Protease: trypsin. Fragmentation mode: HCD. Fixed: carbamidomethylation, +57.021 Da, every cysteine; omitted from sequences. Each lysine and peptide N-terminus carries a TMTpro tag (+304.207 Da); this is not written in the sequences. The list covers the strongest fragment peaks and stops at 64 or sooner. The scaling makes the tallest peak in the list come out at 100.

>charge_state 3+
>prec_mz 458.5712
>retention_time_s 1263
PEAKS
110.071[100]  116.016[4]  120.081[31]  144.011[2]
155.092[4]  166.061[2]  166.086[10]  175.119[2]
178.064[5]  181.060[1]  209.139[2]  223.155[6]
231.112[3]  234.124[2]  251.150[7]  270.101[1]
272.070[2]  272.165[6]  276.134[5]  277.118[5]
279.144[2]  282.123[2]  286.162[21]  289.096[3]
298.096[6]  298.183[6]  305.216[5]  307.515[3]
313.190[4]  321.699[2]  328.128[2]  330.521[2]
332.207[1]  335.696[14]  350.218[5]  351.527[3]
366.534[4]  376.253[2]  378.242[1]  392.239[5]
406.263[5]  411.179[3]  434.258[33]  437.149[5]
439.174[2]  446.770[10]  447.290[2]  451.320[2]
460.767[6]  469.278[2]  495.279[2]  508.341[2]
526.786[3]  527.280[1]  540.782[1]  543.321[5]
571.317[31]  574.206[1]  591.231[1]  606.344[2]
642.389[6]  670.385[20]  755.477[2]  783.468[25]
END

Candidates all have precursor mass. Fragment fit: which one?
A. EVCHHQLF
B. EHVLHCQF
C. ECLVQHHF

It is B, EHVLHCQF.

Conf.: near certain, 99%
Ion assignments: 166.086 y1; 591.231 y4; 434.258 b1; 571.317 b2; 286.162 b2^2+; 670.385 b3; 335.696 b3^2+; 783.468 b4; 392.239 b4^2+; 460.767 b5^2+; 540.782 b6^2+; 276.134 y2-18; 277.118 y2-17; 437.149 y3-17; 574.206 y4-17; 406.263 a1; 543.321 a2; 642.389 a3; 755.477 a4; 223.155 int. LH-28; 251.150 int. LH; 270.101 int. HC-28; 289.096 int. CQ; 298.096 int. HC; 350.218 int. HVL; 411.179 int. LHC; 110.071 immonium H; 120.081 immonium F; 305.216 whole tag